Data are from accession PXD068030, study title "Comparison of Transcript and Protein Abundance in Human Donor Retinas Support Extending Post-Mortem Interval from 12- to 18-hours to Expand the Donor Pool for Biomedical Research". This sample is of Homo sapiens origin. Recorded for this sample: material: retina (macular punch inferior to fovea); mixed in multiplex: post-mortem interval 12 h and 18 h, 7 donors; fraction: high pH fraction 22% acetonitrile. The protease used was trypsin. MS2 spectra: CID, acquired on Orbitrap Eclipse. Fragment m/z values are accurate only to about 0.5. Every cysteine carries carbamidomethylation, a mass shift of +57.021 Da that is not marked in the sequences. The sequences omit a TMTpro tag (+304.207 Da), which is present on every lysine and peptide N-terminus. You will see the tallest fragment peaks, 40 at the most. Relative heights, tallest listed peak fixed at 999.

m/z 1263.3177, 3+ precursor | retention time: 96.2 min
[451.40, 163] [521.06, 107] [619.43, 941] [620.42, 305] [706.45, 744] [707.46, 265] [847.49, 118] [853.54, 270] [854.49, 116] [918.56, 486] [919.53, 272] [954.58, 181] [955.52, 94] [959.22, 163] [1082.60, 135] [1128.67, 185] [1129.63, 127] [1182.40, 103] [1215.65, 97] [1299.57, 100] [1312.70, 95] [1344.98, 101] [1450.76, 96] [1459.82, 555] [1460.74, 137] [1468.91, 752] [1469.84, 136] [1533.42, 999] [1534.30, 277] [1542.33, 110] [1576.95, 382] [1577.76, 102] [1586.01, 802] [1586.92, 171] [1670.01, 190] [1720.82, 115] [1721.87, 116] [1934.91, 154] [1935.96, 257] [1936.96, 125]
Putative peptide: SLVQDAPLSDCTETIEGLELTEQTFSPAK
Probability: 0.90
Lower-ranked matches: n/a
Mods: only the fixed ones; Elemental formula: C152[13C]14H269N35[15N]4O58S; Calculated monoisotopic mass: 3786.9370 Da; Precursor error: -1.5 ppm; Matched intensity: 50%; Protein: Isoform 4 of Alpha-adducin (ADD1, P35611-4); Protein positions: 532-560; Taxon: Homo sapiens; Precursor neutral mass: 3786.931 Da
Fragment matches:
[451.40, 163] [y1] [521.06, 107] [unknown] [619.43, 941] [y3] [620.42, 305] [y3 M+1] [706.45, 744] [y4] [707.46, 265] [y4 M+1] [847.49, 118] [b5] [853.54, 270] [y5] [854.49, 116] [y5 M+1] [918.56, 486] [b6] [919.53, 272] [b6 M+1] [954.58, 181] [y6] [955.52, 94] [y6 M+1] [959.22, 163] [b15-H2O++] [1082.60, 135] [y7] [1128.67, 185] [b8] [1129.63, 127] [b8 M+1] [1182.40, 103] [b19++] [1215.65, 97] [b9] [1299.57, 100] [unknown] [1312.70, 95] [y9] [1344.98, 101] [b22-H2O++] [1450.76, 96] [unknown] [1459.82, 555] [unknown] [1460.74, 137] [unknown] [1468.91, 752] [unknown] [1469.84, 136] [unknown] [1533.42, 999] [unknown] [1534.30, 277] [unknown] [1542.33, 110] [unknown] [1576.95, 382] [unknown] [1577.76, 102] [unknown] [1586.01, 802] [unknown] [1586.92, 171] [unknown] [1670.01, 190] [unknown] [1720.82, 115] [b13] [1721.87, 116] [b13 M+1] [1934.91, 154] [b15] [1935.96, 257] [unknown] [1936.96, 125] [unknown]